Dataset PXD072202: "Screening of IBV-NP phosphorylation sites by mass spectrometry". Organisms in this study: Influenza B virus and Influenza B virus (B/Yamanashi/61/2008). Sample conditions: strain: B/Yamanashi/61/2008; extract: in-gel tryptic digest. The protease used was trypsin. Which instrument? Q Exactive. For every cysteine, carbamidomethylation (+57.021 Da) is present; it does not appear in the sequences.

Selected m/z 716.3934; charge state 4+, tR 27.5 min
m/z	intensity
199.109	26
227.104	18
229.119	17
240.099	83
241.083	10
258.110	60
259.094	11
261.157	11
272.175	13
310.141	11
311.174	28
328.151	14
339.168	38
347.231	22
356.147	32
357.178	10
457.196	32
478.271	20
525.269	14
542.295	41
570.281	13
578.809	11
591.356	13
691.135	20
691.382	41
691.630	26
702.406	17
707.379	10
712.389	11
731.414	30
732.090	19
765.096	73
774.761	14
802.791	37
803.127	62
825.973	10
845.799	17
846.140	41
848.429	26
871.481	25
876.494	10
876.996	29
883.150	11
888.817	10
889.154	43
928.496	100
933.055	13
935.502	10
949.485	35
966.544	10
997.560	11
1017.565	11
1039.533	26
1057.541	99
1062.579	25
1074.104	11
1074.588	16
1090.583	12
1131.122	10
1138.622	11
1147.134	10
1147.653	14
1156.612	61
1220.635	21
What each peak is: -
Ranked matches: unidentified
Neutral mass: 2861.544 Da